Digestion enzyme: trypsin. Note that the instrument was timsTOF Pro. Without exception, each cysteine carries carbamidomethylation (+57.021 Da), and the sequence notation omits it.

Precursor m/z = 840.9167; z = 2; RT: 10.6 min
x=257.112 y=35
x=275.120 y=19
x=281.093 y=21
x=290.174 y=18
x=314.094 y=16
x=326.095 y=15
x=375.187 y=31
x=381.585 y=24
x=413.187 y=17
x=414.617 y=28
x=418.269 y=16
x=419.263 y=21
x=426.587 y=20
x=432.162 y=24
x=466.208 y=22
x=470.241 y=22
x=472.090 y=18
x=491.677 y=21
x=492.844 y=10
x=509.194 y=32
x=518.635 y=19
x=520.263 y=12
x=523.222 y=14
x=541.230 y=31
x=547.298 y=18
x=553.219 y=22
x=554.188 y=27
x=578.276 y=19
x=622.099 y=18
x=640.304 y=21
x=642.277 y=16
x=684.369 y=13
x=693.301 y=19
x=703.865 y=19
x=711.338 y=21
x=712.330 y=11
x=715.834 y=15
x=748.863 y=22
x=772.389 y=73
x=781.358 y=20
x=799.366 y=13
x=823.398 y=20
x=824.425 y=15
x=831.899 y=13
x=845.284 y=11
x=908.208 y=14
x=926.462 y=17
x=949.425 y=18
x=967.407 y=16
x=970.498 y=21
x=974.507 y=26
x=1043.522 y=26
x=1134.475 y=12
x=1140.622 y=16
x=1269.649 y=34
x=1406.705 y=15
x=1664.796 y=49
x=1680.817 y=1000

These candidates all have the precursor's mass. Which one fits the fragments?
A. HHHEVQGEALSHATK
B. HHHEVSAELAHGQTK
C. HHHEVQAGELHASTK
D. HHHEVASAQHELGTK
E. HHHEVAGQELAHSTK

It's D: HHHEVASAQHELGTK.

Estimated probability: 0.99
What each peak is: 772.389: y14(2+); 257.112: b2-H2O; 1269.649: y12; 541.230: b4; 640.304: b5; 970.498: y9; 711.338: b6; 703.865: y13(2+); 275.120: b2; 418.269: y4; 1140.622: y11; 1406.705: y13; 523.222: b4-H2O; 684.369: y6; 831.899: p-H2O(2+)